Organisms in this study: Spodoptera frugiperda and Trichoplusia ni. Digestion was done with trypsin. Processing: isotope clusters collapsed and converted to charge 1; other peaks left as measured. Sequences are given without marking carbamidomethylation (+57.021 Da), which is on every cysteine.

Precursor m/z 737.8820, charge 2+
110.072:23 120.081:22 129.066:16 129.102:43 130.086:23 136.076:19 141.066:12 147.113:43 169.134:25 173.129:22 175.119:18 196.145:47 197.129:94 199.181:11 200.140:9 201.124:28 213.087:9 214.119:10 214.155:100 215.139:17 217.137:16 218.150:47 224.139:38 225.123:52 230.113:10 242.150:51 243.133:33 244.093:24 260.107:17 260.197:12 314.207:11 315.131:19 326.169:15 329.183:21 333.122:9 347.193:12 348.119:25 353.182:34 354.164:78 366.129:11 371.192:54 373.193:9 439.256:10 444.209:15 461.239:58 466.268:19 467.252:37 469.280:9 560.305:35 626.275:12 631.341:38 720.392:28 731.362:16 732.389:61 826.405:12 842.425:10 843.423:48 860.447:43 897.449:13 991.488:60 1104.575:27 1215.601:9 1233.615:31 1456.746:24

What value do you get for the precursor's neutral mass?
(m/z − 1.00728) × 2 = 1473.749 Da.

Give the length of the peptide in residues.
The peptide has 13 residues.

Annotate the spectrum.
147.113 y1 +K; 218.150 y2 +A; 347.193 y3 +E; 461.239 y4 +N; 560.305 y5 +V; 631.341 y6 +A; 732.389 y7 +T; 860.447 y8 +Q; 991.488 y9 +M; 1104.575 y10 +L; 1233.615 y11 +E; 242.150 b2 +QL; 371.192 b3 +E; 129.102 y1-H2O; 130.086 y1-NH3; 200.140 y2-H2O; 201.124 y2-NH3; 329.183 y3-H2O; 444.209 y4-NH3; 843.423 y8-NH3; 1215.601 y11-H2O; 224.139 b2-H2O; 225.123 b2-NH3; 353.182 b3-H2O; 354.164 b3-NH3; 466.268 b4-H2O; 467.252 b4-NH3; 897.449 b8-H2O; 214.155 a2; 214.119 internal VN; 215.139 internal LE-CO; 230.113 internal QT; 243.133 internal LE; 244.093 internal NE; 260.107 internal MQ; 315.131 internal NEA; 373.193 internal LMQ

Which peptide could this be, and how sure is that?
1) QLELMQTAVNEAK: almost certain

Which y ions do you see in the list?
y1, y2, y3, y4, y5, y6, y7, y8, y9, y10 and y11.